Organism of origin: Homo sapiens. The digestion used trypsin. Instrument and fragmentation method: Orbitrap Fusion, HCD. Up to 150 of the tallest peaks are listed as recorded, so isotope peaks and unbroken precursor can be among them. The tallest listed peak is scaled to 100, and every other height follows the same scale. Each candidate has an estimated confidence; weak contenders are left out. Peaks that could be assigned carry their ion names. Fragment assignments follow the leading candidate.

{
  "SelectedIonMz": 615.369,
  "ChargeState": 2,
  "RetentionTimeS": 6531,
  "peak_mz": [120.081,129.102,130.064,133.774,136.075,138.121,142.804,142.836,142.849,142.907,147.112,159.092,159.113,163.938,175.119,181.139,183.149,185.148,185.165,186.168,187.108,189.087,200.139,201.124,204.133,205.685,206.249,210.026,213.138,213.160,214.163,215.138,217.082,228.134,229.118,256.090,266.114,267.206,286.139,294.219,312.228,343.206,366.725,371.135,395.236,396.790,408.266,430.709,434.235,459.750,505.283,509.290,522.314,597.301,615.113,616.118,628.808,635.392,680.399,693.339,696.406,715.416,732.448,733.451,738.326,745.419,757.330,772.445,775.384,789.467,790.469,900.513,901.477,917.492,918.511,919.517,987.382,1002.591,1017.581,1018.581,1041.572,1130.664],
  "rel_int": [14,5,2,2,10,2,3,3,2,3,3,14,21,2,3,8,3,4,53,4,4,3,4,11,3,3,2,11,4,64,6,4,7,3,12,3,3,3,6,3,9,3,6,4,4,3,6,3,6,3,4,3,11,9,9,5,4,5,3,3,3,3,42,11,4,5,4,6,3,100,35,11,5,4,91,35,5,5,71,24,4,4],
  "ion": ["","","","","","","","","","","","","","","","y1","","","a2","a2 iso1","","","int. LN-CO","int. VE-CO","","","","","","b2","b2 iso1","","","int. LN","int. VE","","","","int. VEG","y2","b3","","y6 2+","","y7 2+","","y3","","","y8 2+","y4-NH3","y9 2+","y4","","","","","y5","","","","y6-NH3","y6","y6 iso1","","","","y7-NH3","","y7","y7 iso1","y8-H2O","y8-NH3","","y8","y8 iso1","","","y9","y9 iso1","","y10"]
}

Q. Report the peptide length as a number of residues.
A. 11 residues in total.

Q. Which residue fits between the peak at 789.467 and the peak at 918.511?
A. The residue mass of glutamate (E) is 129.043, which matches the gap of 129.044.

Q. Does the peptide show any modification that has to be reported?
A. Yes, namely a heavy SILAC label on R11.

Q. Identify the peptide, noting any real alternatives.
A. VLVEGPLNNLR[+6.0201]
Conf.: secure

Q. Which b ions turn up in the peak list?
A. b2 and b3.

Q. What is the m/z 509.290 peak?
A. Identity of m/z 509.290: y9 2+ - the last 9 residues (VEGPLNNLR), charge 2+.

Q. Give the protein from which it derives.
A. Regulator of nonsense transcripts 1 (UPF1, Q92900), residues 908 to 918.

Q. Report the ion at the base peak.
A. m/z 789.467 is assigned as y7, that is, the last 7 residues (GPLNNLR), charge 1+.